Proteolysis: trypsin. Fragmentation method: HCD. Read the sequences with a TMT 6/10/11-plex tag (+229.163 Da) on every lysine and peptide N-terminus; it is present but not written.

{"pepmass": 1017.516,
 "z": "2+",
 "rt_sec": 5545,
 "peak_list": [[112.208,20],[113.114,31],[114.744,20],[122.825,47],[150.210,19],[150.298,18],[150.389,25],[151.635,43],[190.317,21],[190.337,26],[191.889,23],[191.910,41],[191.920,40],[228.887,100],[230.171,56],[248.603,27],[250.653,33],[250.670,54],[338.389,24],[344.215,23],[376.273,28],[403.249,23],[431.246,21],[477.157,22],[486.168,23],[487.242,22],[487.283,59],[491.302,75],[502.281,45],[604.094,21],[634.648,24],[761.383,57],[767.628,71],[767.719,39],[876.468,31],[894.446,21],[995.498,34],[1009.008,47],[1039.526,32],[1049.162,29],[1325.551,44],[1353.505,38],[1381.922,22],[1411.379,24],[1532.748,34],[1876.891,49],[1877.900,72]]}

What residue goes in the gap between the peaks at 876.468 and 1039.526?
Difference 163.058, in line with tyrosine (Y) (residue mass 163.063).

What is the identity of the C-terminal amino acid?
Lysine (K).

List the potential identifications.
NSASGFTTYYYSSK
Chance of being right: 99%

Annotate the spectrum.
  230.171 tag ion
  344.215 b(1)
  376.273 y(1)
  403.249 a(2)
  431.246 b(2)
  502.281 b(3)
  876.468 y(5)
  894.446 b(7)
  995.498 b(8)
  1009.008 precursor-NH3^2+
  1039.526 y(6)
  1532.748 y(11)

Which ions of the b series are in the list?
b1, b2, b3, b7 and b8.

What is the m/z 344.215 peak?
What appears at m/z 344.215 is b(1), namely the first residue (N), charge 1+.

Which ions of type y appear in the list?
y1, y5, y6 and y11.